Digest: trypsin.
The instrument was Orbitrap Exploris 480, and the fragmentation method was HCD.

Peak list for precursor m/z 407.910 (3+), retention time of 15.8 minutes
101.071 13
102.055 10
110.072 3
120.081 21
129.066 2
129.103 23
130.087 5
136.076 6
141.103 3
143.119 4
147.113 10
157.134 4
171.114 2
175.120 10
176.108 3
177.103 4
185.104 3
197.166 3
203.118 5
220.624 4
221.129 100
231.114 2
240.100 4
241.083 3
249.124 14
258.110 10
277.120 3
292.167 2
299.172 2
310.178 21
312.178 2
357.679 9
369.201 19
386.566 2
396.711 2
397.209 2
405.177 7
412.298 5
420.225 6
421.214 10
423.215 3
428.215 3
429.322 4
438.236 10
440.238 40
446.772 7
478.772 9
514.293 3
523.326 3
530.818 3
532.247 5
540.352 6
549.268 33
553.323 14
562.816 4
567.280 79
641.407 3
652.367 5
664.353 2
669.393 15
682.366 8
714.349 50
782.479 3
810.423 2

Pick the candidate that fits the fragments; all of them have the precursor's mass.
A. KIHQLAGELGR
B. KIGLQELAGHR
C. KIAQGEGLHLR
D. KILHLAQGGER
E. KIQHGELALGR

Choice B, KIGLQELAGHR.

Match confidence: firm
Ion assignments:
  101.071 imm(Q)
  102.055 imm(E)
  110.072 imm(H)
  141.103 b3-H2O(2+)
  175.120 y1
  185.104 y3(2+)
  220.624 y4(2+)
  299.172 int. GLQ
  312.178 y2
  369.201 y3
  396.711 y7-H2O(2+)
  397.209 y7-H2O(2+) 13C
  412.298 b4
  423.215 y4-NH3
  428.215 int. GLQE
  440.238 y4
  446.772 b9-H2O(2+)
  523.326 b5-NH3
  540.352 b5
  553.323 y5
  652.367 b6-NH3
  664.353 y6-H2O
  669.393 b6
  682.366 y6
  782.479 b7
  810.423 y7